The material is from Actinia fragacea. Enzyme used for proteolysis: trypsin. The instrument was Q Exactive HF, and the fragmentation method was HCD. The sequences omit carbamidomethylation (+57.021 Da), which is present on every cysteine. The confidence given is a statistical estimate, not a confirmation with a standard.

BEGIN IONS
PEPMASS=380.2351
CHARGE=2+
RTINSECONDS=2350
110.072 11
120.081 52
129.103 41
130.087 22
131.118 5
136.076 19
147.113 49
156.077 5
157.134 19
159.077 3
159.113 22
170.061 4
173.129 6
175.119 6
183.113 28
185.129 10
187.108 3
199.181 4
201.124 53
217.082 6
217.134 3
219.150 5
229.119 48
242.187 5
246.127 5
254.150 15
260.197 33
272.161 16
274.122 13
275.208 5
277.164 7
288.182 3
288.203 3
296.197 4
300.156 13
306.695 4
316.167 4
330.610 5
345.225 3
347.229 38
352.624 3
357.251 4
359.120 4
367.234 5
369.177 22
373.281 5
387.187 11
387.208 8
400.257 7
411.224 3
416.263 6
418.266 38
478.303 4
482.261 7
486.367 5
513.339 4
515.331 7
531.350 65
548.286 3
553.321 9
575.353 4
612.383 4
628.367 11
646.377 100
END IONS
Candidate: LDLASLK
Confidence: 75%
Alternatives: IDIASIK - 25%
Fragment annotation, taking the likeliest candidate: y1-H2O 129.103; y1-NH3 130.087; y1 147.113; internal LA-CO 157.134; internal AS 159.077; internal LA 185.129; a2 201.124; b2 229.119; y2-H2O 242.187; internal LAS-H2O 254.150; y2 260.197; internal LAS 272.161; internal DLA 300.156; y3 347.229; internal DLAS 387.187; y4-H2O 400.257; y4 418.266; b5-H2O 482.261; y5-H2O 513.339; y5 531.350; y6-H2O 628.367; y6 646.377